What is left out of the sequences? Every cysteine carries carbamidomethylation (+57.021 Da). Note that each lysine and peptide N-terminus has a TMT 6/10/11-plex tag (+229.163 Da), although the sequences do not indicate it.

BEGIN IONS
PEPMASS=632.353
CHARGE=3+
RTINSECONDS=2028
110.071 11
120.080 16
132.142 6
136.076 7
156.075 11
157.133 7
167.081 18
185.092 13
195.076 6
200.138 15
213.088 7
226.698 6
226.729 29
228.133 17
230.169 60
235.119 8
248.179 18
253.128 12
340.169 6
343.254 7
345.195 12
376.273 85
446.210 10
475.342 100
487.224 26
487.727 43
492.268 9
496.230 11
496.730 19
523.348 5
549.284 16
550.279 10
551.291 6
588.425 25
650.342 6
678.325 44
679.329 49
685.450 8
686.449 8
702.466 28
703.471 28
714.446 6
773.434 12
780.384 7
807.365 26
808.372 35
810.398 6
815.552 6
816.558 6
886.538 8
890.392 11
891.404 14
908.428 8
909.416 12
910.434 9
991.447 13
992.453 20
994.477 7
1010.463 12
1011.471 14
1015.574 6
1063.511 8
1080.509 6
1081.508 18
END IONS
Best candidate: DFGEETTALNIVK
Estimated confidence: near certain, 99%
Other contenders: none close
Formula: C79[13C]8H141N17[15N]2O27; Bonds covered: 10 of 12; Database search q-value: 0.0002; Protein's organism: Arabidopsis thaliana; Precursor neutral mass: 1894.037 Da; Residues the ladder does not order: T6-A8
Fragment ions: 120.080 F immonium; 230.169 tag ion; 345.195 b1; 376.273 y1; 475.342 y2; 492.268 b2; 549.284 b3; 550.279 b3 M+1; 551.291 b3 M+2; 588.425 y3; 678.325 b4; 702.466 y4; 807.365 b5; 815.552 y5; 816.558 y5 M+1; 991.447 b7-H2O; 1080.509 b8

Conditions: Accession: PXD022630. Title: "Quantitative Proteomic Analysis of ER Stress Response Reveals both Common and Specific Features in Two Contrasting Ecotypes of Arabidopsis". The sample was sourced from Arabidopsis thaliana. Sample details: material: whole seedlings. Proteolytic enzyme: trypsin. Fragment spectra were generated by HCD and measured on Q Exactive.